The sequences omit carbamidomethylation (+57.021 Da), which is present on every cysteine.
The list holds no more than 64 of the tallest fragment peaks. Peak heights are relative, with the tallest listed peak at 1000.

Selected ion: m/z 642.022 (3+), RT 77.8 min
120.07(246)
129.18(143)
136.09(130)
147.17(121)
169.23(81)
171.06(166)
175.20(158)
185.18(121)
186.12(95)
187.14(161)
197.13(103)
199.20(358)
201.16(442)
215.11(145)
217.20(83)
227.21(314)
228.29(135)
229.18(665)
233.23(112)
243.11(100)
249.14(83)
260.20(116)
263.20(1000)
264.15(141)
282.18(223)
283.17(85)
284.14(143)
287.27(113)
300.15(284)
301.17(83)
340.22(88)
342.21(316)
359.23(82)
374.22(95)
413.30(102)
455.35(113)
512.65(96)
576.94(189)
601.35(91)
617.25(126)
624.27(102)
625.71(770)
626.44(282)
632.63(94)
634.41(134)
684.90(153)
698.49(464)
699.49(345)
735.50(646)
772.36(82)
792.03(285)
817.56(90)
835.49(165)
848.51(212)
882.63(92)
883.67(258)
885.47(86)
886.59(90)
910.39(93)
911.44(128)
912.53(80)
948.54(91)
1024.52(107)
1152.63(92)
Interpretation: VELITTDGFLHPNQVLK
Probability: 0.99
Also possible: n/a
PTMs: none
Formula: C88H142N22O26
Monoisotopic mass: 1923.0466 Da
Matched intensity: 41%
Bonds covered: 13 of 16
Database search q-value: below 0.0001
Precursor neutral mass: 1923.044 Da
Peak identities: 229.18 (b2); 735.50 (y13^2+); 698.49 (y6); 201.16 (a2); 342.21 (b3); 792.03 (y14^2+); 120.07 (imm(F)); 848.51 (y15^2+); 576.94 (y10^2+); 835.49 (y7); 684.90 (y12^2+); 129.18 (y1-18); 634.41 (y11^2+); 147.17 (y1); 260.20 (y2); 455.35 (b4); 243.11 (y2-17); 1152.63 (y10); 948.54 (y8); 601.35 (y5); 817.56 (y7-18); 772.36 (b7); 359.23 (y3)

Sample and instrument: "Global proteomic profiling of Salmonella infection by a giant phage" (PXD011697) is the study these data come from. Sample origin: Salmonella phage SPN3US. Experimental condition: material: cells; medium: M9CA medium with glucose. The protein sample was treated with trypsin for digestion. Instrument: Orbitrap Fusion Lumos. Fragments were measured at unit resolution, so match them within 0.5 m/z.